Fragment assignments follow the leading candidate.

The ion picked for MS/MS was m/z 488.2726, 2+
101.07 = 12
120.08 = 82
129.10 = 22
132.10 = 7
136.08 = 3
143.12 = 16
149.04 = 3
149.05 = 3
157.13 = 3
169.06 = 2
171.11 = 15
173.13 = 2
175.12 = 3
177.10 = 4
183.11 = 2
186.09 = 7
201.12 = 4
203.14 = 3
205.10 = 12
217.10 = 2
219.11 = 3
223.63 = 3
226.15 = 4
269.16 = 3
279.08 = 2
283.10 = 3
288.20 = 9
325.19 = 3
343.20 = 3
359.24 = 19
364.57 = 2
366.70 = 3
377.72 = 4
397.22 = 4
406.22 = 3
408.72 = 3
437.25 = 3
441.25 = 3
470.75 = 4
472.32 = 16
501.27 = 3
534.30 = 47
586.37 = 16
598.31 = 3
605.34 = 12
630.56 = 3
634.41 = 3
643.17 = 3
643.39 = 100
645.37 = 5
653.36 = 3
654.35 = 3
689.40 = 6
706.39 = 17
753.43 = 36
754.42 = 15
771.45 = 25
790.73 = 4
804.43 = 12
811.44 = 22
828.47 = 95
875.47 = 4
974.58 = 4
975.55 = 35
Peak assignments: 643.39 y(6), 828.47 y(8), 120.08 imm(F), 771.45 y(7), 811.44 y(8)-NH3, 359.24 y(3), 586.37 y(5), 472.32 y(4), 754.42 y(7)-NH3, 101.07 imm(Q), 205.10 b(2), 132.10 y(1), 186.09 internal GQ, 177.10 a(2), 441.25 internal GNIR, 406.22 y(8)-NH3^2, 203.14 y(2)
Proposed sequence: FGQGNIRAL, 0.99
PTMs: none; Molecular formula: C43H70N14O12; Calculated mass: 974.5298 Da; Precursor mass error: +0.9 ppm; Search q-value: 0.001; Measured neutral mass: 974.531 Da; Residues the ladder does not order: none

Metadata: The sample under study is from Homo sapiens. Sample conditions: strain: CD4.221 HLA-C*03:03 transfectant; material: B cell line cells; treatment: HIV-1 NL4-3 infection; extract: HLA class I-bound peptides (W6/32 immunoprecipitation). Digestion protocol: none (no protease). The mass spectrometer was Orbitrap Fusion Lumos.